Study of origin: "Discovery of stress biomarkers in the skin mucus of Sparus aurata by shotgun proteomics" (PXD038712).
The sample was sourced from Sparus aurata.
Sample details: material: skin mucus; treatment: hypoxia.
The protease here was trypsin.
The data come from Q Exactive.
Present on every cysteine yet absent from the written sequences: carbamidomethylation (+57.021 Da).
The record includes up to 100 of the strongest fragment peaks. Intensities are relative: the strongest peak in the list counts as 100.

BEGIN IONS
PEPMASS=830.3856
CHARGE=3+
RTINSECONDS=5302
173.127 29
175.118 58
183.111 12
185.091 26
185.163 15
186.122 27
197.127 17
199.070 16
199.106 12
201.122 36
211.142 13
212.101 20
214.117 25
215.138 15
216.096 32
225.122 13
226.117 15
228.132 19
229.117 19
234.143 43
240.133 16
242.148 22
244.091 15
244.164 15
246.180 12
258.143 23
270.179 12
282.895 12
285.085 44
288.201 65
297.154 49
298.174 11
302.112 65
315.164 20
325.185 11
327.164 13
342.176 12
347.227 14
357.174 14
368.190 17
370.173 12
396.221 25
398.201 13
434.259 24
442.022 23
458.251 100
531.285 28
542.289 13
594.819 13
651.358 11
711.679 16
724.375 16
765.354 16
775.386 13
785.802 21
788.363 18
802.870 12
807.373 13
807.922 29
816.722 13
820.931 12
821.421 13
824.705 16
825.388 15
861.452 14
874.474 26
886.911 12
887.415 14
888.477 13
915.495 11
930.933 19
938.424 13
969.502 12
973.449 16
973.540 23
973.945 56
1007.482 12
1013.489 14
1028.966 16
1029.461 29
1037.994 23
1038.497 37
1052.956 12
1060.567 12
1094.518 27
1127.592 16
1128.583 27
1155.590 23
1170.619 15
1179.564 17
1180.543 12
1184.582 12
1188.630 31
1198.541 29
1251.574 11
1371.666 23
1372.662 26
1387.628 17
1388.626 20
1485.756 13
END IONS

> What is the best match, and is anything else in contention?
WDIQSSGLSQHQDSLEEDSISK
Est. probability: 0.99

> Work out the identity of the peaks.
302.112 = b2, 973.945 = y18(2+), 234.143 = y2, 1029.461 = y19-NH3(2+), 1094.518 = y20(2+), 434.259 = y4, 1388.626 = y12 M+1, 1387.628 = y12, 1028.966 = y19-H2O(2+), 824.705 = p-NH3(3+), 887.415 = b8, 347.227 = y3, 807.373 = y7, 886.911 = y16(2+), 1007.482 = y9

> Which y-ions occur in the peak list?
y2, y3, y4, y7, y9, y12, y16, y18 and y20.

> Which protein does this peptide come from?
Elongation factor-like 1 (EFL1, A0A671UHT3), residues 556 to 577.